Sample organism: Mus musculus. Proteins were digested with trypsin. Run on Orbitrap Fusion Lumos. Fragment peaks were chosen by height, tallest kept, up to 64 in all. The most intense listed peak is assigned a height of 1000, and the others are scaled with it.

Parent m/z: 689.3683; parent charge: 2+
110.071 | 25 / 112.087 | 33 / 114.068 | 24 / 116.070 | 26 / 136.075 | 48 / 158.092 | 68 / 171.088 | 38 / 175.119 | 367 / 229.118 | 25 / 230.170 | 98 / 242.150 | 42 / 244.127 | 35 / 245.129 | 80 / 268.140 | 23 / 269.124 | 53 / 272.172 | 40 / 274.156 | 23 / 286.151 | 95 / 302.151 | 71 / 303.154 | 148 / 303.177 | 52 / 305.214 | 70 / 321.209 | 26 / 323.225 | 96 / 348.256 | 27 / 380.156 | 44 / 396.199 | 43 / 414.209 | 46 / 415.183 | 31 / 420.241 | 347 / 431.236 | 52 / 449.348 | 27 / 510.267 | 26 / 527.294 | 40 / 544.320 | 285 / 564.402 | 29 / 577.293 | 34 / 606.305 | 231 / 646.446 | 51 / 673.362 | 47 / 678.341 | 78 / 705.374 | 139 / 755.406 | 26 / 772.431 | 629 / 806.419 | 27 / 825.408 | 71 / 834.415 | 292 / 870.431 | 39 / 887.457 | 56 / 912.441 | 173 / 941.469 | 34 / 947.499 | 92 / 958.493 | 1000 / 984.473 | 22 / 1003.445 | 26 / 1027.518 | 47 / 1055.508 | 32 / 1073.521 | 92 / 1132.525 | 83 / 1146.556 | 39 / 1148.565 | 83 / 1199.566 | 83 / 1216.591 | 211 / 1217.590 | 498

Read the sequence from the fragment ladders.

Precursor (2+) at m/z 689.3683: neutral mass 1376.722 Da.

y-ion ladder, read starting at the C-terminus, from H2O plus a proton (19.018):
y1 175.119: +156.101 = R
y2 303.177: +128.058 = Q
y3 431.236: +128.059 = Q
y4 544.320: +113.084 = L/I
y5 673.362: +129.042 = E
y6 772.431: +99.069 = V
y7 887.457: +115.026 = D
y8 958.493: +71.036 = A
Gap between the last y ion and the whole peptide (MH+): 419.24 = tentatively D, after taking off the terminal +304.21

b ladder, starting at 1.007 for a proton, read from the N-terminus:
b1 420.241: +419.234 = tentatively D, after taking off the terminal +304.21
b? 606.305: +186.064 = a gap that may be W, or A + D, or E + G (this step gives no order)
b? 705.374: +99.069 = V
b? 834.415: +129.041 = E
b? 947.499: +113.084 = L/I
Remainder from the last b ion to MH+ minus water: 412.22 = a gap, not read here

Combined: (419.234 Da)ADVELQQR. These steps give only the mass of each gap. I and L are not distinguished.

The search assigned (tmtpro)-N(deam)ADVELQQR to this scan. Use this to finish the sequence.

The gap of 419.234 is (tmtpro)-N(deam), calculated 419.234.
Its calculated mass is 1376.722 Da, and the precursor gives 1376.722.

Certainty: very strong, 99%
Fragment assignments: 112.087 is imm. R-NH3 | 158.092 is y(1)-NH3 | 175.119 is y(1) | 229.118 is internal VE | 242.150 is internal LQ | 286.151 is y(2)-NH3 | 303.177 is y(2) | 305.214 is intact tag | 414.209 is y(3)-NH3 | 415.183 is internal ADVE | 420.241 is b(1) | 431.236 is y(3) | 527.294 is y(4)-NH3 | 544.320 is y(4) | 606.305 is b(3) | 673.362 is y(5) | 705.374 is b(4) | 755.406 is y(6)-NH3 | 772.431 is y(6) | 806.419 is a(5) | 834.415 is b(5) | 870.431 is y(7)-NH3 | 887.457 is y(7) | 941.469 is y(8)-NH3 | 947.499 is b(6) | 958.493 is y(8)